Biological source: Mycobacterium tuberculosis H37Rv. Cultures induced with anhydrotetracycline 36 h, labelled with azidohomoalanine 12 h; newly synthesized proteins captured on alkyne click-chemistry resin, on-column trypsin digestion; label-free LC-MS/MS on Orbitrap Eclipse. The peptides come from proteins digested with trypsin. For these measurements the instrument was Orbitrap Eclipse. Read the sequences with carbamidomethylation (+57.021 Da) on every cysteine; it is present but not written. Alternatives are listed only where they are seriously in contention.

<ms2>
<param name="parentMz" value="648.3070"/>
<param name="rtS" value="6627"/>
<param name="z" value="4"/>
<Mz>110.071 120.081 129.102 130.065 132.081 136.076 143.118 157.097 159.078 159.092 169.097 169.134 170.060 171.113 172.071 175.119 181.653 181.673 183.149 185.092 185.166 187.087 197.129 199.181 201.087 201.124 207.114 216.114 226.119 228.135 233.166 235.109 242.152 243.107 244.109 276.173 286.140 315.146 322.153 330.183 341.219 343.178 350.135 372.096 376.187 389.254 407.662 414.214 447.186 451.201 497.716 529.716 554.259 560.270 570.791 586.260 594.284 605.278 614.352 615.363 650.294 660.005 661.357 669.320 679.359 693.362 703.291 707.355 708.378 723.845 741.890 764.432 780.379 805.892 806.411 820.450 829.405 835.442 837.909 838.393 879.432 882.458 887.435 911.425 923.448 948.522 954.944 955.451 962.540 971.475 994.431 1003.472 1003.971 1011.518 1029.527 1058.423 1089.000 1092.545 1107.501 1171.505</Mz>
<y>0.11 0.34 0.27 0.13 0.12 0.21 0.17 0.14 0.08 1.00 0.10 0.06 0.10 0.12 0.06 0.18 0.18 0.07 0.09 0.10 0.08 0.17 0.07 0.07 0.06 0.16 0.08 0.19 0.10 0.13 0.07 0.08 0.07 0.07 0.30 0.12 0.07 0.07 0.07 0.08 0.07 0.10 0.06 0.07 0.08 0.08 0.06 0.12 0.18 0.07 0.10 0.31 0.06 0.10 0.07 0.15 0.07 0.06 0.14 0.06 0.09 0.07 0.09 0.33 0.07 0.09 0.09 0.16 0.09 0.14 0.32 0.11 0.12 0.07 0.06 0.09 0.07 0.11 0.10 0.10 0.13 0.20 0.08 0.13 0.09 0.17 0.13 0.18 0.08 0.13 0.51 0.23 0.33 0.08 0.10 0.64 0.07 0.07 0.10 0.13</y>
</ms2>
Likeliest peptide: VGWAGNPSFDLFKLPEEHDEM(ox)R
Confidence: near certain, 99%
Also possible: -
Chemical formula: C116H168N30O36S
Matched intensity: 54%
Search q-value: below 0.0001
Source protein: Probable acyl-CoA dehydrogenase FadE25 (fadE25, P9WQG1)
Location: 2-23
Taxon: Mycobacterium tuberculosis
Observed mass: 2589.199 Da
What each peak is: {"110.071": "imm(H)", "120.081": "imm(F)", "129.102": "a2", "157.097": "b2", "159.092": "imm(W)", "175.119": "y1", "243.107": "int AGN", "315.146": "int GWA", "322.153": "y2", "343.178": "b3", "350.135": "int SFD", "376.187": "int FDL", "389.254": "int LFK", "407.662": "y6-H2O^2", "414.214": "b4", "447.186": "int PSFD", "451.201": "y3", "497.716": "y8-CH4SO^2", "529.716": "y8^2", "554.259": "y9-CH4SO^2", "560.270": "int PSFDL", "586.260": "y9^2", "650.294": "y10^2", "669.320": "y16^3", "703.291": "y5", "723.845": "y11^2", "780.379": "y12^2", "805.892": "y13-CH4SO^2", "806.411": "b15-H2O^2", "837.909": "y13^2", "879.432": "y14-CH4SO^2", "911.425": "y14^2", "954.944": "y15^2", "955.451": "y15^2 iso1", "971.475": "y16-CH4SO^2", "994.431": "y8-CH4SO", "1003.472": "y16^2", "1003.971": "y16^2 iso1", "1058.423": "y8", "1089.000": "y18^2", "1171.505": "y9"}